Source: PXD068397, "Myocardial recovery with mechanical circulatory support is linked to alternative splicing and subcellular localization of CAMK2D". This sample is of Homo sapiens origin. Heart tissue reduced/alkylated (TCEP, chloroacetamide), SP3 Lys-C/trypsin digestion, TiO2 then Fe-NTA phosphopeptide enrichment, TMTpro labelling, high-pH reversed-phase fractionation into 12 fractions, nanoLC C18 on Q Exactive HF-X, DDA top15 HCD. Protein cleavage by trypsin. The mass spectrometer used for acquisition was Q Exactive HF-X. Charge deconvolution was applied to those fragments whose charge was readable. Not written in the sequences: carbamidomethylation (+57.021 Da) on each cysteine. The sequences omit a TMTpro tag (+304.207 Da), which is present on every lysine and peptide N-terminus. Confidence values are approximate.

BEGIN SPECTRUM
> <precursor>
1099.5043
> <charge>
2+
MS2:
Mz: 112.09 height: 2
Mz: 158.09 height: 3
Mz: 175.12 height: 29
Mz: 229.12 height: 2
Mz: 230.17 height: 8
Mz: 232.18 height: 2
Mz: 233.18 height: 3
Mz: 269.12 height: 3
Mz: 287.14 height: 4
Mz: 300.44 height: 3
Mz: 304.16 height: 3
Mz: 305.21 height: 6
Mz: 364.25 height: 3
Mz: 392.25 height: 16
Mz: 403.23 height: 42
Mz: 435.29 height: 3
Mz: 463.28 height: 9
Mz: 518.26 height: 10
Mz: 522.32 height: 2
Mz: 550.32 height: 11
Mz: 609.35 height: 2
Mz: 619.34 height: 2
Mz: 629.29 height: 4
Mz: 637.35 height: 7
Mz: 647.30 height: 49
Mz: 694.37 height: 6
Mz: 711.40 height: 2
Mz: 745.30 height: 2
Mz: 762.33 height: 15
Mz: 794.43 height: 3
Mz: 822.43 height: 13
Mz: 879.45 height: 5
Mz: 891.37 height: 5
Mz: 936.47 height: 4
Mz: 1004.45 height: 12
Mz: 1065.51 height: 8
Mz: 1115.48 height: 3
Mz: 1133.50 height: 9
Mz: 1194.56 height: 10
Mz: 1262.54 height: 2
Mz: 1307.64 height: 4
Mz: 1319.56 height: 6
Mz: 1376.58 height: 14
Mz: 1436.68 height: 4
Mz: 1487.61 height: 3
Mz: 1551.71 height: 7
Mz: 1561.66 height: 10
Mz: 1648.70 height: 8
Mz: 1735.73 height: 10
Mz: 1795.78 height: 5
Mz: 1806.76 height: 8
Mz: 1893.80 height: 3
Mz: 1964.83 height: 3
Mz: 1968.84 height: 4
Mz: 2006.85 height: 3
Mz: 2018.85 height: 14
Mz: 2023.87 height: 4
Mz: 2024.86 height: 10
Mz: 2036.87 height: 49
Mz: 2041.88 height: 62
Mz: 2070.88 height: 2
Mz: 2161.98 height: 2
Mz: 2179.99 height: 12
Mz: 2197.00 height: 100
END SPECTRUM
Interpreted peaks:
175.12	y1 +R
304.16	y2 +E
403.23	y3 +V
518.26	y4 +D
647.30	y5 +E
762.33	y6 +D
891.37	y7 +E
1004.45	y8 +L
1133.50	y9 +E
1262.54	y10 +E
1319.56	y11 +G
1376.58	y12 +G
1561.66	y14 +GQ
1648.70	y15 +S
1735.73	y16 +S
1806.76	y17 +A
392.25	b1 +S
463.28	b2 +A
550.32	b3 +S
637.35	b4 +S
694.37	b5 +G
822.43	b6 +Q
879.45	b7 +G
936.47	b8 +G
1065.51	b9 +E
1194.56	b10 +E
1307.64	b11 +L
1436.68	b12 +E
1551.71	b13 +D
1795.78	b15 +ED
158.09	y1-NH3
287.14	y2-NH3
629.29	y5-H2O
745.30	y6-NH3
1115.48	y9-H2O
1487.61	y13-NH3
619.34	b4-H2O
2006.85	b17-NH3
364.25	a1
435.29	a2
522.32	a3
609.35	a4
794.43	a6
229.12	int VE
112.09	imm R-NH3
305.21	intact tag
Likeliest peptide: SASSGQGGEELEDEDVER
Estimated confidence: 0.99
Mods: only the fixed ones
Formula: C81[13C]7H141N23[15N]2O40
Calculated mass: 2196.9943 Da
Mass error: -0.1 ppm
Explained intensity: 57%
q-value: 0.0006
Organism: Homo sapiens
Neutral mass: 2196.994 Da
Order not fixed by the main ion series: none